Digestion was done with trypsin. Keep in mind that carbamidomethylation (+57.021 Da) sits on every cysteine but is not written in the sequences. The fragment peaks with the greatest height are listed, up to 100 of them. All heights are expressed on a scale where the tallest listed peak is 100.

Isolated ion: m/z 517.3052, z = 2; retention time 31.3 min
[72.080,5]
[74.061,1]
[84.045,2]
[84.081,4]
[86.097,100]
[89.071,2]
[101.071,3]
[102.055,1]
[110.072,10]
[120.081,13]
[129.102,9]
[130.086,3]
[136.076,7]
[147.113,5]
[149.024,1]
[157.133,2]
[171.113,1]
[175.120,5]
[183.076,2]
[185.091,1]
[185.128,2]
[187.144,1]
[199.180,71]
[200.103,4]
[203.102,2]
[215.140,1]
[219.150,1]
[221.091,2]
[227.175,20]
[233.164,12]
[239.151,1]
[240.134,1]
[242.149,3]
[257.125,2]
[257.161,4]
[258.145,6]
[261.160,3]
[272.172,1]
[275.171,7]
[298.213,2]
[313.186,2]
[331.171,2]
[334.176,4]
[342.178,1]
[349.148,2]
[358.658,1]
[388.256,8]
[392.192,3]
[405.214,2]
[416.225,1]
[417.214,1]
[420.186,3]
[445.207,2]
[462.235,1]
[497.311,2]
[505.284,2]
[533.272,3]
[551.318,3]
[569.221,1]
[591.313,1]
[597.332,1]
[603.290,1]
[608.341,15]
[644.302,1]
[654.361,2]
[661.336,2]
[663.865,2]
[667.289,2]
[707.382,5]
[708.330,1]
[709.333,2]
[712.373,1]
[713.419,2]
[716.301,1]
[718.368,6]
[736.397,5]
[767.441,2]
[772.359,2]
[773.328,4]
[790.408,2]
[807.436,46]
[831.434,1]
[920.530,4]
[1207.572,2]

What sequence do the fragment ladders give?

Precursor m/z 517.3052 at 2+ works out to 1032.596 Da neutral mass.

From a start of water plus a proton (19.018), the y ions read from the C-terminal end:
y1 147.113: +128.095 = K
y2 275.171: +128.058 = Q
y3 388.256: +113.085 = L/I
y4 551.318: +163.062 = Y
y5 608.341: +57.023 = G
y6 736.397: +128.056 = Q
y7 807.436: +71.039 = A
End of the y ladder to MH+: 226.17 = a gap consistent with L/I + L/I

b ladder from the N-terminus, baseline proton = 1.007:
b2 227.175: +226.168 = a gap consistent with L/I + L/I
b3 298.213: +71.038 = A

The steps fix (226.168 Da)AQGYLQK, where a mass stands for residues that they leave open. I and L are not distinguished.

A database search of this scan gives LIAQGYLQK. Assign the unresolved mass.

- LI: calculated 226.168, observed 226.168
Calculated mass 1032.597 Da; observed 1032.596 Da.

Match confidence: 99%
Peak annotations:
  84.045 imm(Q-NH3)
  84.081 imm(K-NH3)
  86.097 imm(L/I)
  101.071 imm(Q)
  129.102 y1-H2O
  130.086 y1-NH3
  136.076 imm(Y)
  147.113 y1
  157.133 IA-CO internal
  185.128 IA internal
  199.180 a2
  200.103 AQ internal
  221.091 GY internal
  227.175 b2
  242.149 LQ internal
  257.125 AQG internal
  257.161 y2-H2O
  258.145 y2-NH3
  275.171 y2
  298.213 b3
  313.186 IAQ internal
  334.176 GYL internal
  349.148 QGY internal
  388.256 y3
  405.214 YLQ internal
  420.186 AQGY internal
  462.235 QGYL internal
  551.318 y4
  591.313 y5-NH3
  608.341 y5
  736.397 y6
  790.408 y7-NH3
  807.436 y7